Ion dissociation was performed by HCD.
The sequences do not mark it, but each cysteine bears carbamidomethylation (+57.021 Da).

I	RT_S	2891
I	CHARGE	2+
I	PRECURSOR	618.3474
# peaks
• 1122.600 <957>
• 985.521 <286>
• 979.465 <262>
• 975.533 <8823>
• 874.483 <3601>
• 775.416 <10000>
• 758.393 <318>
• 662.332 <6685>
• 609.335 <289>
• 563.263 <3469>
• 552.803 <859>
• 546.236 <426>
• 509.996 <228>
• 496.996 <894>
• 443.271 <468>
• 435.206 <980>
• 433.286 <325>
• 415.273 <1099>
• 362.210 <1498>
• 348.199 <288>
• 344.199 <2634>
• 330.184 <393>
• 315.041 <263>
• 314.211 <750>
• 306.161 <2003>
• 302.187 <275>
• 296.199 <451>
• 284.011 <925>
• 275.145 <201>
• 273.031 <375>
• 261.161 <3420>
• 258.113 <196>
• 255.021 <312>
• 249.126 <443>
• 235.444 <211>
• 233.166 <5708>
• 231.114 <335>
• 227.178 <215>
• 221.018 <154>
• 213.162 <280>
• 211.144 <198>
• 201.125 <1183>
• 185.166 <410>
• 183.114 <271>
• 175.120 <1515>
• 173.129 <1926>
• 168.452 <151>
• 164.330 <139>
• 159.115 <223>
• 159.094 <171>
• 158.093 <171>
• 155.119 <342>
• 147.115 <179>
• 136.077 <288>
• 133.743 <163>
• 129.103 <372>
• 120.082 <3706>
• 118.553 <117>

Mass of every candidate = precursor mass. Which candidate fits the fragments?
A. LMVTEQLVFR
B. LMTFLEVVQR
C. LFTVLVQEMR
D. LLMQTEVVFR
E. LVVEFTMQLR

Answer: C
b and y ion matches: 3 for A, 2 for B, 11 for C, 3 for D and 3 for E.

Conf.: 0.99
Explained peaks: immonium F = 120.08, y(1)-NH3 = 158.09, int. TV-CO = 173.13, y(1) = 175.12, int. TV-H2O = 183.11, int. VL-CO = 185.17, int. TV = 201.13, int. VL = 213.16, int. FT-H2O = 231.11, a(2) = 233.17, int. FT = 249.13, b(2) = 261.16, int. TVL-H2O = 296.20, y(2) = 306.16, int. TVL = 314.21, b(3)-H2O = 344.20, b(3) = 362.21, y(3) = 435.21, b(4)-H2O = 443.27, y(4)-NH3 = 546.24, y(9)-H2O++ = 552.80, y(4) = 563.26, y(5) = 662.33, y(6)-NH3 = 758.39, y(6) = 775.42, y(7) = 874.48, y(8) = 975.53, y(9) = 1122.60